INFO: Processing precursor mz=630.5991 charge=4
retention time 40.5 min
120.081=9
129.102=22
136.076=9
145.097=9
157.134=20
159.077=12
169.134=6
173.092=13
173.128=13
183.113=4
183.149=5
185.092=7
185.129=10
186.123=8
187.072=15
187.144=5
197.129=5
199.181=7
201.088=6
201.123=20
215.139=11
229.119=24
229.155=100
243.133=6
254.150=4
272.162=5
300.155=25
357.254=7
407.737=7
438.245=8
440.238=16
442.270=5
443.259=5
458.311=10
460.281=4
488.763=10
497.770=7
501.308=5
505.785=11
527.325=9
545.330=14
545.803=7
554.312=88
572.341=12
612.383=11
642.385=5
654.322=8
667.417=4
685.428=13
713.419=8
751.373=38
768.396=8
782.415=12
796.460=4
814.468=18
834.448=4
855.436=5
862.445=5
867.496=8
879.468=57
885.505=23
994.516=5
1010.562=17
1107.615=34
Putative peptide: ATGKTLLEAIDAIDPPSRPTDKPL, probability 0.90
PTMs: none
Elemental formula: C111H187N29O37
Theoretical neutral mass: 2518.3643 Da
Mass error: +1.2 ppm
Share of listed intensity explained: 64%
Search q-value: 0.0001
Specificity: one end was not made by the enzyme
Order not fixed by the main ion series: A1-T2, G3-L6, I10-D14, P16-D21, P23-L24
Fragment ions: 229.16: y2 +PL; 357.25: y3 +K; 1010.56: y9; 505.79: y9^2; 1107.62: y10 +P; 554.31: y10^2; 173.09: b2 +AT; 572.34: b6; 685.43: b7 +L; 814.47: b8 +E; 407.74: b8^2; 885.51: b9 +A; 443.26: b9^2; 545.80: y10-NH3^2; 667.42: b7-H2O; 796.46: b8-H2O; 867.50: b9-H2O; 145.10: a2; 157.13: internal-AI-CO; 159.08: internal-TG; 185.09: internal-PS; 185.13: internal-AI; 186.12: internal-GK; 187.07: internal-DA; 187.14: internal-TL-CO; 197.13: internal-TL-H2O; 201.09: internal-EA; 201.12: internal-ID-CO; 215.14: internal-TL; 229.12: internal-ID; 243.13: internal-LE; 300.16: internal-AID; 438.25: internal-PPSR; 654.32: internal-PSRPTD

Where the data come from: Experimental condition: organism: Alternaria alternata; material: resting conidia. For digestion, trypsin was used. Data were collected on Q Exactive.